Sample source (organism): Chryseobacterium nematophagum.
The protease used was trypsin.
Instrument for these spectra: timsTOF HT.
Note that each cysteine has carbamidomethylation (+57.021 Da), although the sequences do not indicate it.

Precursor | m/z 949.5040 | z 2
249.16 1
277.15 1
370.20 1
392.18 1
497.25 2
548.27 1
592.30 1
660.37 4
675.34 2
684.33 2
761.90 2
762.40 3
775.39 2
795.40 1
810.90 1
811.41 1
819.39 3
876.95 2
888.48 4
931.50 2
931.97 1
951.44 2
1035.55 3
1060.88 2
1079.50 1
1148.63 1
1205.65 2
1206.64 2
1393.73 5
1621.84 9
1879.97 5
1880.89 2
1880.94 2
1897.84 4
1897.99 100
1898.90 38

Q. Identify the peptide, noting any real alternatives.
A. YIVESTGLFLDKENAAK, 99%

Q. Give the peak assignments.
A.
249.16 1 a2
277.15 1 b2
370.20 1 unassigned
392.18 1 unassigned
497.25 2 unassigned
548.27 1 unassigned
592.30 1 b5
660.37 4 y6
675.34 2 b6-18
684.33 2 unassigned
761.90 2 y14^2+
762.40 3 unassigned
775.39 2 y7
795.40 1 unassigned
810.90 1 unassigned
811.41 1 y15^2+
819.39 3 unassigned
876.95 2 unassigned
888.48 4 y8
931.50 2 unassigned
931.97 1 unassigned
951.44 2 unassigned
1035.55 3 y9
1060.88 2 unassigned
1079.50 1 unassigned
1148.63 1 y10
1205.65 2 y11
1206.64 2 unassigned
1393.73 5 y13
1621.84 9 y15
1879.97 5 unassigned
1880.89 2 unassigned
1880.94 2 unassigned
1897.84 4 unassigned
1897.99 100 precursor
1898.90 38 unassigned

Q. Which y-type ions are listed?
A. y6, y7, y8, y9, y10, y11, y13, y14 and y15.

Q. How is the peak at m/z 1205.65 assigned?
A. The peak at m/z 1205.65 comes from y11, that is, the last 11 residues (GLFLDKENAAK), charge 1+.

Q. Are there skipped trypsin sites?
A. 1 in total, after K12.

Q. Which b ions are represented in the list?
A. b2 and b5.